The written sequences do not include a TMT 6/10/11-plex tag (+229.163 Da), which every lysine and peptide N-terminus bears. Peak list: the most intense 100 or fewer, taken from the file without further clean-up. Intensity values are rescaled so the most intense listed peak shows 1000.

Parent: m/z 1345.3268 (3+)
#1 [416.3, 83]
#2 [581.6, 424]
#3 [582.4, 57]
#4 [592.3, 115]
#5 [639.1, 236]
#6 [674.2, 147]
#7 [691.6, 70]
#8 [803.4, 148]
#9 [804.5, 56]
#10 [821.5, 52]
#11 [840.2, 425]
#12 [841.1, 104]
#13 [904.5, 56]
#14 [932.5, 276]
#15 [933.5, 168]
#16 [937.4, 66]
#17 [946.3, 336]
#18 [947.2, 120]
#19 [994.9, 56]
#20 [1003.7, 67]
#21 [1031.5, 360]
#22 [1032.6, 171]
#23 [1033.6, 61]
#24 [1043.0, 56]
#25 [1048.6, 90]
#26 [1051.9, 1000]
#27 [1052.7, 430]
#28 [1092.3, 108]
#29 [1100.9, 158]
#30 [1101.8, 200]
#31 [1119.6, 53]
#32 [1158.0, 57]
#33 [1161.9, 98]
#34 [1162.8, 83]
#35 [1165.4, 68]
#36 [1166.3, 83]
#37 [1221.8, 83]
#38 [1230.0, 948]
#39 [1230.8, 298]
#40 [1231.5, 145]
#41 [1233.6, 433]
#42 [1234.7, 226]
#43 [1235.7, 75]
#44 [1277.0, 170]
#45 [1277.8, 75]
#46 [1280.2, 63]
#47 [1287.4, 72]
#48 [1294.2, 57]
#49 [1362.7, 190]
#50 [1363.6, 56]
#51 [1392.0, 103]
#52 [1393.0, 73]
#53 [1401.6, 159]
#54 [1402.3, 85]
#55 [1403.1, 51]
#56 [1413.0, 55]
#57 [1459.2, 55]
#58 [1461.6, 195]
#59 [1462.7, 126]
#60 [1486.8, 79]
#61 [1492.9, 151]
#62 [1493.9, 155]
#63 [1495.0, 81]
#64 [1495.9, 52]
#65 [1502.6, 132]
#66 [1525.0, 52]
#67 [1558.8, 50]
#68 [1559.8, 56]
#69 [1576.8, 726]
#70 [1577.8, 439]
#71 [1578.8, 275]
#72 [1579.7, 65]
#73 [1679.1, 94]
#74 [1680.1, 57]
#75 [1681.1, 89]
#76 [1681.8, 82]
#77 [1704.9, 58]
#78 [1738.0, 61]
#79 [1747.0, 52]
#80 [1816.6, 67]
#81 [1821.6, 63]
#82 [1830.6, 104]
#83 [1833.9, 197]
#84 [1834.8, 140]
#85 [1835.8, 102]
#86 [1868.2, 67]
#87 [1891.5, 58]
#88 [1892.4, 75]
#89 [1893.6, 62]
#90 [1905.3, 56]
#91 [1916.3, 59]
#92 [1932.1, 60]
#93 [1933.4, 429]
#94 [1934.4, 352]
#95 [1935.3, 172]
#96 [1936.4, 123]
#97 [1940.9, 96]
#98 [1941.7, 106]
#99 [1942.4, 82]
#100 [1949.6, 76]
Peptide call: ADEEEEVSDEVDGAEVPNPDSVTDDLKVSEK [very high]
Modified residues: only the fixed ones
Cleavages seen: 22 of 30
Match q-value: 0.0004
From protein: Lysine-specific demethylase 4C (KDM4C, Q9H3R0)
Residues: 385-415
Taxon: Homo sapiens
Order not shown by the fragments: A1-D2, G13-A14, P17-N18, P19-D20, S21-V22, S29-K31
Peak labels:
592.3: y3
691.6: y4
1048.6: y5
1161.9: y6
581.6: y6^2
1277.0: y7
639.1: y7^2
1392.0: y8
1492.9: y9
1679.1: y11
840.2: y11^2
946.3: y13^2
1051.9: y15^2
1230.0: y19^2
1287.4: y20^2
1401.6: y22^2
1459.2: y23^2
1502.6: y24^2
1681.1: y27^2
416.3: b2
803.4: b5
932.5: b6
1031.5: b7
1233.6: b9
1362.7: b10
1461.6: b11
1576.8: b12
1704.9: b14
1833.9: b15
1493.9: b26^2
1092.3: y16-18^2
1558.8: b12-18
904.5: a6
804.5: b5 iso1
933.5: b6 iso1
1032.6: b7 iso1
1162.8: y6 iso1
1234.7: b9 iso1
1277.8: y7 iso1
1363.6: b10 iso1
1393.0: y8 iso1
1462.7: b11 iso1
1577.8: b12 iso1
1680.1: y11 iso1
1834.8: b15 iso1

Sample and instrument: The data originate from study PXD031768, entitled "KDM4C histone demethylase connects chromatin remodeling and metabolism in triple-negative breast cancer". The origin of the sample is Homo sapiens. Experimental condition: extract: KDM4C chromatin immunoprecipitation (RIME). Protease: trypsin. Mass spectrometer: LTQ Orbitrap Velos. Fragmentation method: CID. Fragments were measured at unit resolution, so match them within 0.5 m/z.